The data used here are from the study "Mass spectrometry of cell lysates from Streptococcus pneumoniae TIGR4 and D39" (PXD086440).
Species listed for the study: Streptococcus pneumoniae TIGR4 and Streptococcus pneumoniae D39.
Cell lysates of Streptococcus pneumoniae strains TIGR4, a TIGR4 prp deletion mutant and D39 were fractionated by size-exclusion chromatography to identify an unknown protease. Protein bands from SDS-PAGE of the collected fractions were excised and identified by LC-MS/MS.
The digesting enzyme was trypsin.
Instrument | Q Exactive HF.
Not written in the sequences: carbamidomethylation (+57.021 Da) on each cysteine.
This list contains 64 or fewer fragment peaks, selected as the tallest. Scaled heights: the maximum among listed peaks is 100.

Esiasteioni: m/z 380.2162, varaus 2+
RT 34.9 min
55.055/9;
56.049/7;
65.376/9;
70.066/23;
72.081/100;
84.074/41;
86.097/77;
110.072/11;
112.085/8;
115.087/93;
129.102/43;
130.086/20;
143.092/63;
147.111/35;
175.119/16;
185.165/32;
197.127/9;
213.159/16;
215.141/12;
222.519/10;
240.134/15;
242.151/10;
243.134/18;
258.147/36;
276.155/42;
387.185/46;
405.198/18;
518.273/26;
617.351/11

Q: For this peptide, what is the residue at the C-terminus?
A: It is lysine (K).

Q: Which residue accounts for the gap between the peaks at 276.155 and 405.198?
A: Gap 129.043: glutamate (E), residue mass 129.043.

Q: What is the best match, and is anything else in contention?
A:
#1 AAVIEEK | 99%

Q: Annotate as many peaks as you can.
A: imm. V at 72.081, a2 at 115.087, imm. L/I at 86.097, y3-H2O at 387.185, y1-H2O at 129.102, y2 at 276.155, y2-H2O at 258.147, y1 at 147.111, int. VI-CO at 185.165, y4 at 518.273, y1-NH3 at 130.086, y3 at 405.198, int. IE at 243.134, int. VI at 213.159, int. IE-CO at 215.141, y5 at 617.351, b3 at 242.151

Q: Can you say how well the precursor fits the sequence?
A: The m/z should be 380.2160 in theory, so the error is +0.6 ppm.

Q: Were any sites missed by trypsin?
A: Count: 0.